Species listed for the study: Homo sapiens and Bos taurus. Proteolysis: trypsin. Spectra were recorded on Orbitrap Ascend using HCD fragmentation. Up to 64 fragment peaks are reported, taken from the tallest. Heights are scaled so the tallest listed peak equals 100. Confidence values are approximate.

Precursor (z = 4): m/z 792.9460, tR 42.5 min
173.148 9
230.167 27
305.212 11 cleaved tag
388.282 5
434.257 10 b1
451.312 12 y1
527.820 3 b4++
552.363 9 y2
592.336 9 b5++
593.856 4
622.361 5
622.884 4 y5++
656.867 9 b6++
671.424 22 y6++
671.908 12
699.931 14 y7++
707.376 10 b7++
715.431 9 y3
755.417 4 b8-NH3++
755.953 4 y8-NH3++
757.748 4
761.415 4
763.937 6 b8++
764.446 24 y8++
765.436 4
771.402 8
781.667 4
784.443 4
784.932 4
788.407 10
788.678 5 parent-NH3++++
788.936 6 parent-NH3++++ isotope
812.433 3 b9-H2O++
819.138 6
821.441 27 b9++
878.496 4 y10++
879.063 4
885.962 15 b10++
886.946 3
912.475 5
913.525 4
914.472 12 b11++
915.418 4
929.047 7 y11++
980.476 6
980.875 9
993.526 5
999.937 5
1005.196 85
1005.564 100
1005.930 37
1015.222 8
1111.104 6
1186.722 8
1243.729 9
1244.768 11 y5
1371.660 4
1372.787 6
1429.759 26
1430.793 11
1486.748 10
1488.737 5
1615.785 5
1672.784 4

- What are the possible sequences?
  [+304.2071]-ETK[+304.2071]SEETLDEGPPK[+304.2071]YTK[+304.2071]
How sure: near certain, 99%

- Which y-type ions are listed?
  y1, y2, y3, y5, y6, y7, y8, y10 and y11.

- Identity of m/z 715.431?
  The annotation at m/z 715.431 is y3, which stands for the last 3 residues (YTK), charge 1+.